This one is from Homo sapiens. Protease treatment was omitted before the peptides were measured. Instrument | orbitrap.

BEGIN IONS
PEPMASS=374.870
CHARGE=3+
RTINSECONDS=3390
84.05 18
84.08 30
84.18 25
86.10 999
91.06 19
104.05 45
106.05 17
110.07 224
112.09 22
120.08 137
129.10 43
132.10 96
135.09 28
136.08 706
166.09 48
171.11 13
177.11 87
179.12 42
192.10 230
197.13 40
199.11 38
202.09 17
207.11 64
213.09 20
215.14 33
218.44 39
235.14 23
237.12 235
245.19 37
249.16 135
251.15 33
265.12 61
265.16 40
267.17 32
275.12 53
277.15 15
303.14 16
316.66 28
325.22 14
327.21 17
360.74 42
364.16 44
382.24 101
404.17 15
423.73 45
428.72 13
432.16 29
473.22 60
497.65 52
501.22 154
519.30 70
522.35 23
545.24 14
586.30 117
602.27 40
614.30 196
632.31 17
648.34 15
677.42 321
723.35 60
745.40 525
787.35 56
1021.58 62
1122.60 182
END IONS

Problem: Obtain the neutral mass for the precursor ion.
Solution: 1121.588 Da, calculated as (m/z − 1.00728) × 3.

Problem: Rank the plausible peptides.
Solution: LYTPEHHLI 0.99

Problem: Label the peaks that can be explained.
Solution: 84.05 is imm(E-H2O), 86.10 is imm(L/I), 110.07 is imm(H), 132.10 is y_1, 136.08 is imm(Y), 171.11 is int. TP-CO, 199.11 is int. TP, 237.12 is int. YT-CO, 245.19 is y_2, 249.16 is a_2, 251.15 is int. HL, 265.12 is int. YT, 275.12 is int. HH, 277.15 is b_2, 364.16 is int. PEH, 382.24 is y_3, 404.17 is int. EHH, 423.73 is y_7^2, 501.22 is int. PEHH, 519.30 is y_4, 614.30 is int. PEHHL, 648.34 is y_5, 723.35 is b_6-H2O, 745.40 is y_6, 1122.60 is precursor

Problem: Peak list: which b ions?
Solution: b2.

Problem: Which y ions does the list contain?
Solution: y1, y2, y3, y4, y5, y6 and y7.

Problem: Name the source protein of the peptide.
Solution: TELO2-interacting protein 2 (TTI2, Q6NXR4), residues 300 to 308.

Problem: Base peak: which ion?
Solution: The identity of the m/z 86.10 peak is imm(L/I): the immonium ion of leucine or isoleucine.